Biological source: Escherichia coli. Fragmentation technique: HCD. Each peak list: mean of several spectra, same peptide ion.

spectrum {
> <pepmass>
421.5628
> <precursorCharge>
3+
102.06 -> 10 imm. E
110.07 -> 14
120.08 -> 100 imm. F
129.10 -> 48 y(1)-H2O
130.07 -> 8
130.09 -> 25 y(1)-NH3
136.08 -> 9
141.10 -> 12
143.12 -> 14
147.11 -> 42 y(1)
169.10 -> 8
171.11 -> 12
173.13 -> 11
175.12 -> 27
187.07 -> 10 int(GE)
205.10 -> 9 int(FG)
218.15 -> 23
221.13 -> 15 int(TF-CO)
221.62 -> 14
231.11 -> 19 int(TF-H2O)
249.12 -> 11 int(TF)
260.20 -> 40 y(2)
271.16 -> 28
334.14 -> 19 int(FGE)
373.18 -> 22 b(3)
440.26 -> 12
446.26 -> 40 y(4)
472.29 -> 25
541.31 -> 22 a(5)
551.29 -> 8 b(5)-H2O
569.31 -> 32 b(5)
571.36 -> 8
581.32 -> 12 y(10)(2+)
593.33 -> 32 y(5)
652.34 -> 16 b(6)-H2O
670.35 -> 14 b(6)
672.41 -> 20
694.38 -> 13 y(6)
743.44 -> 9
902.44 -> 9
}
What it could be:
#1 TDRPVTFGELK 99%
Mods: none; Calculated monoisotopic mass: 1261.6667 Da; Matched intensity: 68%; From protein: Cyclic di-GMP-binding protein (bcsB, P37652); Protein's organism: Escherichia coli